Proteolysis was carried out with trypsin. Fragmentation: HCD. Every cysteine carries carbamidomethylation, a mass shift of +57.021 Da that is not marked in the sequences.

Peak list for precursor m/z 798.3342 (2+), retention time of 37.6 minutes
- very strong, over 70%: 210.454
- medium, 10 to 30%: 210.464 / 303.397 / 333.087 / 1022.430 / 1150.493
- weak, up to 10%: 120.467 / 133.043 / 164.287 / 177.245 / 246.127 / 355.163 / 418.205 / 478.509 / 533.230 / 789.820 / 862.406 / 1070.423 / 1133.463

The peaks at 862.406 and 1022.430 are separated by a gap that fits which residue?
It works out to 160.024, which fits cysteine (C) with carbamidomethylation (residue mass 160.031).

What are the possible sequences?
DGCIQCNSKDNER
Confidence: 99%
Also possible: none

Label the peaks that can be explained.
b3 333.09, y9 1150.49, y8 1022.43, immonium C(cam) 133.04, y3 418.21, y7 862.41, y4 533.23, y9-NH3 1133.46, p-NH3(2+) 789.82

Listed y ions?
y3, y4, y7, y8 and y9.

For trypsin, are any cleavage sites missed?
The sequence shows 1: after K9.